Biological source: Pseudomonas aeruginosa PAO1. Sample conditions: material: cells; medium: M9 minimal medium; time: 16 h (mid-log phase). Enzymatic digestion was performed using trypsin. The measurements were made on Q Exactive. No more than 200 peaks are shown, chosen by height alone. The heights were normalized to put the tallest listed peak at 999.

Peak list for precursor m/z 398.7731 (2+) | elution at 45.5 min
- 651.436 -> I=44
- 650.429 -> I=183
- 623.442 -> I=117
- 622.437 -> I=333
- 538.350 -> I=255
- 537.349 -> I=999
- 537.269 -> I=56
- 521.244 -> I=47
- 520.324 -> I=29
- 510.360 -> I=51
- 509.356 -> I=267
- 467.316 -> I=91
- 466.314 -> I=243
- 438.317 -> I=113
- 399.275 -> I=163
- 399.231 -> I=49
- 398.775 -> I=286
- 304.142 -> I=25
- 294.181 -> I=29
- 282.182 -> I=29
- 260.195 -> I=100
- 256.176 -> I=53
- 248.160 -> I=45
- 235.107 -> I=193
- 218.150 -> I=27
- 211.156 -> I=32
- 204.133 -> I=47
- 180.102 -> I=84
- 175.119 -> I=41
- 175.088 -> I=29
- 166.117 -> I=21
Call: RVPLAIK (confidence 0.95)
Elemental formula: C37H69N11O8 | Calculated mass: 795.5331 Da | Backbone bonds with an ion: 4 of 6 | Protein match: Dihydroorotate dehydrogenase (quinone) (pyrD, Q9HZF8) | Residues: 210-216 | Organism: Pseudomonas aeruginosa | Precursor neutral mass: 795.532 Da | Stretches of unproven order: R1-V2, P3-L4
Fragment assignments: 260.195 = y2 +IK, 256.176 = b2 +RV, 466.314 = b4 +PL, 537.349 = b5 +A, 650.429 = b6 +I, 520.324 = b5-NH3, 438.317 = a4, 509.356 = a5, 622.437 = a6, 398.775 = parent(2+), 282.182 = int. PLA, 399.275 = parent(2+) M+1, 467.316 = b4 M+1, 510.360 = a5 M+1, 538.350 = b5 M+1, 623.442 = a6 M+1, 651.436 = b6 M+1